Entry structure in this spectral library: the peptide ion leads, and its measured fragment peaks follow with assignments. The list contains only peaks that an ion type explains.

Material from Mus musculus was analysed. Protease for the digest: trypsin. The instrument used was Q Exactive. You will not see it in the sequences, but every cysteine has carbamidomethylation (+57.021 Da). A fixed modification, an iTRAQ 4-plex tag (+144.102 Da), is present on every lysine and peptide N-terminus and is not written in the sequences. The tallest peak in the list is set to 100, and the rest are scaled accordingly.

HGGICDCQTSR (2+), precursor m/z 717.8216
(651.288 100.0)[y(5)]  (1153.472 88.5)[y(10)]  (175.119 30.9)[y(1)]  (145.108 26.5)[cleaved tag]  (926.346 23.0)[y(7)]
(1096.453 19.5)[y(9)]  (766.315 12.6)[y(6)]  (784.354 11.4)[b(6)]  (262.151 11.3)[y(2)]  (509.294 11.0)[b(4)]
(396.212 10.0)[b(3)]  (634.261 8.9)[y(5)-NH3]  (282.168 8.4)[b(1)]  (1136.444 8.0)[y(10)-NH3]  (110.071 7.4)[H immonium]
(158.092 7.4)[y(1)-NH3]  (436.095 7.2)[int. CDC]  (133.043 7.1)[C(cam) immonium]  (491.257 7.1)[y(4)]  (633.280 6.5)[y(5)-H2O]
(1039.431 6.4)[y(8)]  (346.172 6.3)[y(3)-NH3]  (245.124 6.0)[y(2)-NH3]  (481.301 5.5)[a(4)]
Match probability: 99%

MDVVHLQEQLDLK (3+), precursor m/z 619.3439
(589.314 100.0)[b(4)]  (404.299 85.3)[y(2)]  (363.690 65.5)[b(5)^2]  (490.246 60.6)[b(3)]  (110.072 58.8)[H immonium]
(291.215 57.0)[y(1)]  (391.177 32.1)[b(2)]  (519.327 26.7)[y(3)]  (726.374 23.6)[b(5)]  (632.411 19.8)[y(4)]
(484.262 19.1)[b(7)^2]  (145.109 14.4)[cleaved tag]  (548.783 12.8)[b(8)^2]  (889.513 12.2)[y(6)]  (420.232 10.6)[b(6)^2]
(743.444 9.8)[y(5)-NH3]  (1000.547 9.5)[y(7)-NH3]  (760.471 8.8)[y(5)]  (698.380 8.4)[a(5)]  (561.320 7.5)[a(4)]
(251.151 6.9)[int. HL]  (242.150 6.8)[int. LQ]  (1017.572 6.5)[y(7)]  (240.098 6.0)[int. QE-H2O]  (612.813 6.0)[b(9)^2]
(258.109 5.9)[int. QE]  (871.503 5.2)[y(6)-H2O]  (462.252 5.1)[a(3)]
Match probability: 99%

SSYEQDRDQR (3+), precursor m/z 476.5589
(303.177 100.0)[y(2)]  (175.119 59.0)[y(1)]  (136.076 28.9)[Y immonium]  (145.108 20.9)[cleaved tag]  (286.151 18.1)[y(2)-NH3]
(563.250 16.5)[b(8)^2]  (482.237 14.7)[b(3)]  (287.656 13.8)[y(4)^2]  (418.204 13.6)[y(3)]  (158.092 12.6)[y(1)-NH3]
(232.141 12.0)[b(1)]  (454.241 11.2)[a(3)]  (611.280 9.9)[b(4)]  (112.087 9.0)[R-NH3 immonium]  (319.174 9.0)[b(2)]
(102.055 7.1)[E immonium]  (285.166 6.9)[y(2)-H2O]  (204.146 6.9)[a(1)]  (515.220 6.8)[int. QDRD]  (672.308 6.6)[y(5)-NH3]
(800.367 5.9)[y(6)-NH3]  (929.408 5.4)[y(7)-NH3]  (464.227 5.1)[b(3)-H2O]
Match probability: 99%

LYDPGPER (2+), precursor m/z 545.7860
(555.288 100.0)[y(5)]  (536.284 32.2)[b(3)]  (175.119 14.4)[y(1)]  (145.108 11.1)[cleaved tag]  (538.262 7.7)[y(5)-NH3]
(258.193 7.2)[b(1)]  (384.187 3.9)[y(3)-NH3]  (230.198 3.6)[a(1)]  (833.380 2.9)[y(7)]  (421.257 2.6)[b(2)]
(690.358 2.5)[b(5)]  (381.176 2.3)[int. PGPE]  (158.092 2.2)[y(1)-NH3]  (441.209 2.0)[y(4)-NH3]  (458.235 1.6)[y(4)]
(227.102 1.5)[int. PE]  (102.055 1.3)[E immonium]  (401.214 1.1)[y(3)]
Match probability: 99%

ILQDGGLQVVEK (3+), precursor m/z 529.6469
(728.406 100.0)[b(6)]  (291.215 66.8)[y(1)]  (519.326 59.6)[y(3)]  (420.258 53.6)[y(2)]  (618.395 31.2)[y(4)]
(402.247 24.4)[y(2)-H2O]  (145.108 23.8)[cleaved tag]  (614.363 19.9)[b(4)]  (841.492 19.3)[b(7)]  (258.193 15.6)[b(1)]
(499.336 14.8)[b(3)]  (969.553 14.6)[b(8)]  (671.385 12.2)[b(5)]  (371.277 9.5)[b(2)]  (101.071 8.6)[Q immonium]
(813.494 7.9)[a(7)]  (230.199 7.2)[a(1)]  (364.727 6.1)[y(5)-H2O^2]  (242.149 5.5)[int. LQ]  (746.454 5.5)[y(5)]
Match probability: 99%

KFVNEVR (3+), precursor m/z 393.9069
(274.188 100.0)[y(2)]  (175.119 94.0)[y(1)]  (209.157 76.0)[b(1)^2]  (517.273 60.0)[y(4)]  (389.247 53.5)[b(4)^2]
(145.108 35.5)[cleaved tag]  (282.691 34.7)[b(2)^2]  (158.093 30.9)[y(1)-NH3]  (120.081 30.2)[F immonium]  (763.411 27.1)[y(6)]
(244.093 26.9)[int. NE]  (616.342 23.5)[y(5)]  (257.161 22.9)[y(2)-NH3]  (332.226 19.2)[b(3)^2]  (500.247 17.0)[y(4)-NH3]
(343.161 14.8)[int. VNE]  (453.769 14.1)[b(5)^2]  (403.227 11.6)[y(3)]  (102.055 9.8)[E immonium]  (216.098 9.3)[int. NE-CO]
(226.083 8.9)[int. NE-H2O]  (385.220 8.6)[y(3)-H2O]  (777.489 8.0)[b(4)]  (417.307 7.8)[b(1)]  (112.087 7.6)[R-NH3 immonium]
(564.375 7.3)[b(2)]  (536.381 7.2)[a(2)]  (361.188 5.8)[int. FVN]  (214.119 5.4)[int. VN]
Match probability: 99%